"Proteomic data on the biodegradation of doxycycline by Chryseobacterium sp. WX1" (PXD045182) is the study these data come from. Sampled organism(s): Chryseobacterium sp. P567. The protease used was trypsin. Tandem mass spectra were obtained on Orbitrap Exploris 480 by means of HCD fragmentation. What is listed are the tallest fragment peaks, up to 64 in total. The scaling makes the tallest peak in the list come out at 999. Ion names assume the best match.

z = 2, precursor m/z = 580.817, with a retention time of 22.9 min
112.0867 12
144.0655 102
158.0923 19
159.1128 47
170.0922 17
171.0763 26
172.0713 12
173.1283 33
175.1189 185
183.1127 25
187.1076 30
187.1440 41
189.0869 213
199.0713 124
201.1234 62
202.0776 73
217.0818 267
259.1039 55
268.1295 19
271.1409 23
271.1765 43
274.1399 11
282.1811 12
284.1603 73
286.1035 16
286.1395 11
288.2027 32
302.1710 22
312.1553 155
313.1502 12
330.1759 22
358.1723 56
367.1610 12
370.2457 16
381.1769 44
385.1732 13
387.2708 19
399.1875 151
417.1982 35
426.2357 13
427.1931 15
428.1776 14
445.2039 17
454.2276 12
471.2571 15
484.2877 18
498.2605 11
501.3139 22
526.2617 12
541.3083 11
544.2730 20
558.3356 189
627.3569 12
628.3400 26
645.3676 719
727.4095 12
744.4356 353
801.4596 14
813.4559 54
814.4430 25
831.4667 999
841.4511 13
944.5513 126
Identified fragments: y(1) (175.12) | y(2) (288.20) | y(3) (387.27) | y(4) (501.31) | y(5) (558.34) | y(6) (645.37) | y(7) (744.44) | y(8) (831.47) | y(9) (944.55) | b(2) (217.08) | b(4) (417.20) | y(1)-NH3 (158.09) | y(2)-NH3 (271.18) | y(3)-NH3 (370.25) | y(4)-NH3 (484.29) | y(5)-NH3 (541.31) | y(6)-H2O (627.36) | y(6)-NH3 (628.34) | y(7)-NH3 (727.41) | y(8)-H2O (813.46) | y(8)-NH3 (814.44) | b(2)-H2O (199.07) | b(3)-H2O (312.16) | b(4)-H2O (399.19) | b(5)-H2O (498.26) | a(2) (189.09) | a(3) (302.17) | internal SV-CO (159.11) | internal GN (172.07) | internal IS-CO (173.13) | internal IS-H2O (183.11) | internal SV (187.11) | internal IS (201.12) | internal SGN (259.10) | internal GNV (271.14) | internal SVS (274.14) | internal VSGN (358.17) | immonium R-NH3 (112.09)
Potential peptides:
  DTISVSGNVLR | firm, 99%
Modified residues: none
Explained intensity: 87%
Order not fixed by the main ion series: D1-T2